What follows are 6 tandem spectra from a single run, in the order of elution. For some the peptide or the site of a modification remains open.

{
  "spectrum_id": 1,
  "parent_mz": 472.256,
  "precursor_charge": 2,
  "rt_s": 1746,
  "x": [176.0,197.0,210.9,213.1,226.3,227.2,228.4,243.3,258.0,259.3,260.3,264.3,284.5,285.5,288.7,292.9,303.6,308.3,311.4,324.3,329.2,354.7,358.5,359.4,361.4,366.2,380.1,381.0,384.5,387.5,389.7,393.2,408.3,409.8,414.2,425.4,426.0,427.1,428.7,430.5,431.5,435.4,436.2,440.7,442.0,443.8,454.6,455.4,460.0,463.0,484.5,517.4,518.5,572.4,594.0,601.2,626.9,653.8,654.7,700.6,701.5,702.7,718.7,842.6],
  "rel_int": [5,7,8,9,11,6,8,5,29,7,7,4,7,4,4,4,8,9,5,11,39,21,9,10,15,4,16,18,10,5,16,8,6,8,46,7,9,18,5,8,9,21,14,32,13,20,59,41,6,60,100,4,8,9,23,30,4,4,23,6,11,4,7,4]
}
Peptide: no peptide assigned

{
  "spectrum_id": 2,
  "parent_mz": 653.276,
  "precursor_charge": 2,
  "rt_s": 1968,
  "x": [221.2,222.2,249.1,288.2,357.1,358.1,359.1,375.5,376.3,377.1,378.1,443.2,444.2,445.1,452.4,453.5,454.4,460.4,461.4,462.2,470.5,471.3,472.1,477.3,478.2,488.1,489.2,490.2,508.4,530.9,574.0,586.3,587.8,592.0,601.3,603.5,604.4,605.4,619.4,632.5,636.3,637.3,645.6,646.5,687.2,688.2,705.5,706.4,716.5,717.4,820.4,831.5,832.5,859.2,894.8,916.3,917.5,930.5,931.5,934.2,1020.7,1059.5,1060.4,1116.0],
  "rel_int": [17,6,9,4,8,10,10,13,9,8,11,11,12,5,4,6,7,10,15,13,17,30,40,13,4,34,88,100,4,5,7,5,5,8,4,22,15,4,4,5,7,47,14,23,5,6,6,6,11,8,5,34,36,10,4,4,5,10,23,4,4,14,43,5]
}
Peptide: unknown

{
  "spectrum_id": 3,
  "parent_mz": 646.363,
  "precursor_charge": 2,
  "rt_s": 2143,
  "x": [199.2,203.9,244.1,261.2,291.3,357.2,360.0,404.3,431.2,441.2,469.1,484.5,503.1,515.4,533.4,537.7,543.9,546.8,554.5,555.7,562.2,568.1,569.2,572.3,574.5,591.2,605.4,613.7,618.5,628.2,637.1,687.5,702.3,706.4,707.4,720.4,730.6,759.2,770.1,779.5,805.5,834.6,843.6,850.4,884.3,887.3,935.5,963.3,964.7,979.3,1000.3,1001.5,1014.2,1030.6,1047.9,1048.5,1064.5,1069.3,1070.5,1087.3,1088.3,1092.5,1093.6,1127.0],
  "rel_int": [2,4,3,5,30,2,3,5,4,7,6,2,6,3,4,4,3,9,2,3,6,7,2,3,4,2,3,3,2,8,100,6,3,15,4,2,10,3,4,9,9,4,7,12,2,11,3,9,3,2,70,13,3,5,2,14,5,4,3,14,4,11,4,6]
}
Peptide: SFTIIGTGSALPK
P(correct): 50%
Alternative assignments: none
Marked peaks:
  244.1 y2+
  357.2 y3+
  431.2 b4-H2O+
  515.4 y5+
  554.5 y6-H2O+
  562.2 b5+
  572.3 y6+
  637.1 prec-H2O++
  702.3 b7-H2O+
  720.4 b7+
  730.6 y8+
  843.6 y9+
  935.5 b10+
  1030.6 b11-H2O+
  1048.5 b11+

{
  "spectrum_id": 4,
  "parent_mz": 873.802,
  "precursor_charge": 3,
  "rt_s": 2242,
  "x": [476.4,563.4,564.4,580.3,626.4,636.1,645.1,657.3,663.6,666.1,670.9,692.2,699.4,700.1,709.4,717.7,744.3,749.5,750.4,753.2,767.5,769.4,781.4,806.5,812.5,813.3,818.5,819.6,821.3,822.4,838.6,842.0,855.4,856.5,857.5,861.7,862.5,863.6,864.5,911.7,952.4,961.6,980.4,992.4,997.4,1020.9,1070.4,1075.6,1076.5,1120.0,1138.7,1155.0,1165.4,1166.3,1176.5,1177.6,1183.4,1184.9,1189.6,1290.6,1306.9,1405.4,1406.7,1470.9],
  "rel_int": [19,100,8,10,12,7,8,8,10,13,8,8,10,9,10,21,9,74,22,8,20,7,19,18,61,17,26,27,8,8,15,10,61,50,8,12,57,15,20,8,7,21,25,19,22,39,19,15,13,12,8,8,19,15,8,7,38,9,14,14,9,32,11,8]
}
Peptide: IAPVVVGTPAITETTAGHWGQTLGDK
P(correct): 30%
Alternative assignments: none
Marked peaks:
  636.1 y12++
  812.5 y24+++
  980.4 b20++
  992.4 y19++
  1020.9 y20++
  1070.4 y21++
  1120.0 y22++

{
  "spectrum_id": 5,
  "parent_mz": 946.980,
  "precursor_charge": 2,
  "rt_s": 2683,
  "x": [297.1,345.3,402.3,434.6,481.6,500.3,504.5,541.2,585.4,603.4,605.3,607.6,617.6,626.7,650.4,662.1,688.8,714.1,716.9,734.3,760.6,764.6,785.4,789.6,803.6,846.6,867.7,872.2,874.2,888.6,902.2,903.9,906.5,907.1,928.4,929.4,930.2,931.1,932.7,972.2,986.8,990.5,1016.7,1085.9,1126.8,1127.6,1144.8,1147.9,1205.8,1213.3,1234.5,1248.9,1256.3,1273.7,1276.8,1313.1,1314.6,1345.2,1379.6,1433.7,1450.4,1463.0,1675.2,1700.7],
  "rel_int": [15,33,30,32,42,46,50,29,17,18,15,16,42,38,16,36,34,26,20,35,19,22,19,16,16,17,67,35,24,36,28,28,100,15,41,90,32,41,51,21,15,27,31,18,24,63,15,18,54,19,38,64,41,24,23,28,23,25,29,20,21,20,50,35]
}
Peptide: ADTAFNEQLNTALDTLR
P(correct): 90%
Alternative assignments: none
PTMs: none
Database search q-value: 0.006
Marked peaks:
  504.5 y4+
  603.4 b6-NH3+
  617.6 y5+
  688.8 y6+
  789.6 y7+
  803.6 y14++
  903.9 y8+
  990.5 b9+
  1016.7 y9+
  1126.8 y10-H2O+
  1144.8 y10+
  1205.8 b11+
  1273.7 y11+
  1276.8 b12+

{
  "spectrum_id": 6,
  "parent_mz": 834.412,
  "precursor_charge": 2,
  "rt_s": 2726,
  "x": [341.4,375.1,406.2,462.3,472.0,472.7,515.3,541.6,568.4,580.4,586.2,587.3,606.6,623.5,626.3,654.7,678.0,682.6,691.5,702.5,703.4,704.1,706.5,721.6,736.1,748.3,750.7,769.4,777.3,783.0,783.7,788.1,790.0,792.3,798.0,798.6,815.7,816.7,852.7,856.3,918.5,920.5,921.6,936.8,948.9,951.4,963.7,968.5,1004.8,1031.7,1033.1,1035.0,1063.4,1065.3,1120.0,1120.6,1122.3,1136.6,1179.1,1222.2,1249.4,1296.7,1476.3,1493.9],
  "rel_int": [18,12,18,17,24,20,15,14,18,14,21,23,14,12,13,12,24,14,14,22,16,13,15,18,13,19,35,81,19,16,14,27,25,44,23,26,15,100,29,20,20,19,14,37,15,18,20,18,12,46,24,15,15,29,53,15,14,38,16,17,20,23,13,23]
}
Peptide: SGLNC[Carbamidomethyl]AESVYDALLR
P(correct): 80%
Alternative assignments: none
Marked peaks:
  515.3 b5-NH3+
  586.2 b6-NH3+
  587.3 y5+
  750.7 y6+
  918.5 b9+ or y8-H2O+
  936.8 y8+
  1063.4 b10-H2O+
  1136.6 y10+
  1296.7 y11+
  1493.9 b14+

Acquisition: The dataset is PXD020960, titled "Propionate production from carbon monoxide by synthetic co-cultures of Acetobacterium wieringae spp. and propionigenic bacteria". Species listed for the study: Acetobacterium wieringae and Anaerotignum neopropionicum DSM 3847. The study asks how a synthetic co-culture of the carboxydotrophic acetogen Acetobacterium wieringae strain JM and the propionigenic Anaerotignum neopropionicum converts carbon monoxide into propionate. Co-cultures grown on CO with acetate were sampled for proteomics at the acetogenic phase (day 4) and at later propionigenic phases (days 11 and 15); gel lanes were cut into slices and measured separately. Conditions of this sample: strain: Acetobacterium wieringae strain JM + Anaerotignum neopropionicum DSM 3847; material: cell pellet; treatment: carbon monoxide with 20 mM acetate; medium: basal medium with 1 mM formate, 0.1 g/L yeast extract, 20 mM acetate, CO/N2/CO2 (50:30:20) headspace; time: day 15; extract: SDS lysate, in-gel trypsin digest; fraction: gel slice 3. Proteins were subjected to digestion with trypsin. Fragmentation was carried out by CID, with LTQ Orbitrap as the instrument. Expect fragment mass errors of up to 0.5 m/z.